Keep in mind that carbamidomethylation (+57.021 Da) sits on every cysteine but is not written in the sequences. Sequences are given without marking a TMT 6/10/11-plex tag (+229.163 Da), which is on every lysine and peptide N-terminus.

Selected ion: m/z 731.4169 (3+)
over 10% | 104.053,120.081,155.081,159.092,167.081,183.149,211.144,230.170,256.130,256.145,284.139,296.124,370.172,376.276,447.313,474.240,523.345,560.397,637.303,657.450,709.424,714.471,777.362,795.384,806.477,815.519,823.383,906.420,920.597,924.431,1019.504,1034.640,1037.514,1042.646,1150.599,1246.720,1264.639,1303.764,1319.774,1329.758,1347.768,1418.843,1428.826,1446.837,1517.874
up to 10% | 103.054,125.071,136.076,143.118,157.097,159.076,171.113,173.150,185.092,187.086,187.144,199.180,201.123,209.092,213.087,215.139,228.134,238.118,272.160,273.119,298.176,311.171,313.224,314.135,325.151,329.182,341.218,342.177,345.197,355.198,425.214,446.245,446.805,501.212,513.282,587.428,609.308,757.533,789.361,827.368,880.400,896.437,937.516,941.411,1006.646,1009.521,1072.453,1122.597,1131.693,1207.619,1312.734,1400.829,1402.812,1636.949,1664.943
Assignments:
376.276  y1
447.313  y2
560.397  y3
657.450  y4
714.471  y5
815.519  y6
1042.646  y9
345.197  b1
474.240  b2
637.303  b3
823.383  b4
924.431  b5
1037.514  b6
1150.599  b7
1207.619  b8
1264.639  b9
906.420  b5-18
1019.504  b6-18
446.245  a2
609.308  a3
795.384  a4
896.437  a5
1009.521  a6
1122.597  a7
228.134  internal IGG
238.118  internal TGP-18
256.130  internal TGP
272.160  internal GIT
329.182  internal GGIT
341.218  internal LIGG
136.076  immonium Y
159.092  immonium W
230.170  whole tag
Matches: {"DEYWTLIGGITGPIAK": 0.99}
PTMs: only the fixed ones
Formula: C97[13C]8H164N20[15N]2O28
Calculated monoisotopic mass: 2191.2295 Da
Precursor error: -0.3 ppm
Bond coverage: 15 of 15
Protein match: Protein S100-A16 (S100A16, Q96FQ6)
Residues: 77-92

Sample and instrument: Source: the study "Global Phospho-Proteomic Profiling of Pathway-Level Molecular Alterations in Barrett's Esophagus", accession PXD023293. Sample organism: Homo sapiens. Sample conditions: material: esophageal biopsy; multiplexed: Barrett's esophagus, paired adjacent normal and non-Barrett's control biopsies. Proteolysis was carried out with trypsin. Instrument = Q Exactive HF-X. Fragment m/z values are singly charged equivalents where a charge could be assigned, and as recorded otherwise.